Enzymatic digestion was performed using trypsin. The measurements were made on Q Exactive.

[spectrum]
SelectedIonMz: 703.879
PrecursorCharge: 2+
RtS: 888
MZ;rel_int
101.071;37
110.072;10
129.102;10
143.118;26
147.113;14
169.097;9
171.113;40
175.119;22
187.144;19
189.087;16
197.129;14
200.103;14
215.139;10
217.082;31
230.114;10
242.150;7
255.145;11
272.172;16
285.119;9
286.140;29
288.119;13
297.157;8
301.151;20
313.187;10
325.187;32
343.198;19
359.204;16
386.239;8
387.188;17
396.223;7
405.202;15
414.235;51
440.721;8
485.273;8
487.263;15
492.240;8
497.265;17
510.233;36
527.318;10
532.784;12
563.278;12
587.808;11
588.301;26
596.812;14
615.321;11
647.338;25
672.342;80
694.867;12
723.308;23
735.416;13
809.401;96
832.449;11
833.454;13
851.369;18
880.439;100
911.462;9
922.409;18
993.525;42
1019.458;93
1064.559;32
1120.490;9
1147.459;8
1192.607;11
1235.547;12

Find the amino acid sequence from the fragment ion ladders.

The precursor, m/z 703.879 with charge state 2+, has neutral mass 1405.743 Da.

y series from the C-terminal end, starting value H2O + H+ (19.018):
y1 175.119: +156.101 = R
y2 272.172: +97.053 = P
y3 359.204: +87.032 = S
y? 487.263: +128.059 = tentatively Q, or A + G, order unknown
y? 615.321: +128.058 = Q
y? 672.342: +57.021 = G
y? 809.401: +137.059 = H
y? 880.439: +71.038 = A
y? 993.525: +113.086 = L/I
y? 1064.559: +71.034 = A
The last y ion falls 342.19 short of MH+, which corresponds to tentatively R + W, order unknown

Stepping through the b ions from the N-terminus, beginning from a proton (1.007):
b2 215.139: +214.132 = tentatively L/I + T, order unknown
b3 343.198: +128.059 = Q
b4 414.235: +71.037 = A
b5 527.318: +113.083 = L/I
b7 735.416: +208.098 = tentatively A + H, order unknown

Result: <gap 214.132>QALAHGQ<gap 128.059>SPR, incomplete where a mass is shown. L is written for L/I.

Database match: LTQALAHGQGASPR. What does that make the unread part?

- LT: calculated 214.132, observed 214.132
- GA: calculated 128.059, observed 128.059
Calculated mass 1405.743 Da; observed 1405.743 Da.

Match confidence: confident, 99%
Peak labels: 880.439 (y9) | 809.401 (y8) | 672.342 (y7) | 414.235 (b4) | 993.525 (y10) | 101.071 (imm Q) | 325.187 (b3-H2O) | 1064.559 (y11) | 588.301 (y12-NH3++) | 647.338 (y13++) | 175.119 (y1) | 301.151 (int. TQA) | 343.198 (b3) | 187.144 (a2) | 497.265 (y10++) | 272.172 (y2) | 359.204 (y3) | 405.202 (y8++) | 487.263 (y5) | 197.129 (b2-H2O) | 596.812 (y12++) | 200.103 (int. QA) | 735.416 (b7) | 532.784 (y11++) | 694.867 (precursor-H2O++) | 587.808 (y12-H2O++) | 615.321 (y6) | 255.145 (y2-NH3) | 110.072 (imm H) | 215.139 (b2) | 230.114 (int. TQ) | 313.187 (int. QAL) | 527.318 (b5) | 440.721 (y9++) | 386.239 (a4) | 396.223 (b4-H2O)
Further peaks fit a co-eluting peptide: VADTPAQC(+57.02)ATSER [z=2] - 171.113 (b2) | 286.140 (b3) | 387.188 (b4) | 492.240 (y4) | 563.278 (y5) | 723.308 (y6) | 851.369 (y7) | 922.409 (y8) | 1019.458 (y9)